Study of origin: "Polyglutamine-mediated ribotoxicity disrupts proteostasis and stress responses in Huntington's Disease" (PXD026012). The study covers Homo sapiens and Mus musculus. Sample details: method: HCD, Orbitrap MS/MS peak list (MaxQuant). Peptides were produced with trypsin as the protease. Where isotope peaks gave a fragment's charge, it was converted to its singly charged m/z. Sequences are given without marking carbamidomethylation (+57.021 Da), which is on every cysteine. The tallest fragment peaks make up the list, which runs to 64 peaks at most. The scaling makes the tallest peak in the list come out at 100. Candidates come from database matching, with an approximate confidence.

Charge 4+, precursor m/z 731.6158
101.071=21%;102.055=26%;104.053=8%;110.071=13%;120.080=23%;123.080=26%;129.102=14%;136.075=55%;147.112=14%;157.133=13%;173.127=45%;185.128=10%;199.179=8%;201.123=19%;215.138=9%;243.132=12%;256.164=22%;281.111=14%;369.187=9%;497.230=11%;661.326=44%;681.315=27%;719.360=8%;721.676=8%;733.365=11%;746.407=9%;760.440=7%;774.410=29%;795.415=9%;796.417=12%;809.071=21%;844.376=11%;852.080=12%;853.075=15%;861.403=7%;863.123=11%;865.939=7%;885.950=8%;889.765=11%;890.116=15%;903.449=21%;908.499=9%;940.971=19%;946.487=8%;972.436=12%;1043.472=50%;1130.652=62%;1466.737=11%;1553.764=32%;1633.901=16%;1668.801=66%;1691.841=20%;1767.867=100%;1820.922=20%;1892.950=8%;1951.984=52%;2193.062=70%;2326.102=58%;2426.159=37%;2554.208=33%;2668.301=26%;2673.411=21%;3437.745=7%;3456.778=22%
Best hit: VHTVEDYQAIVDAEW(+31.99)NILYDKLEK
Assignment confidence: 35%
Next best: -
Measured neutral mass: 2922.434 Da
Peak labels:
m/z 101.071: immonium Q
m/z 102.055: immonium E
m/z 110.071: immonium H
m/z 129.102: y1-H2O
m/z 136.075: immonium Y
m/z 147.112: y1
m/z 681.315: b6
m/z 733.365: y11-NH3 2+
m/z 795.415: y6
m/z 844.376: b7
m/z 908.499: y7
m/z 940.971: y15 2+
m/z 972.436: b8
m/z 1043.472: b9
m/z 1553.764: y12
m/z 1668.801: y13
m/z 1767.867: y14
m/z 1951.984: y16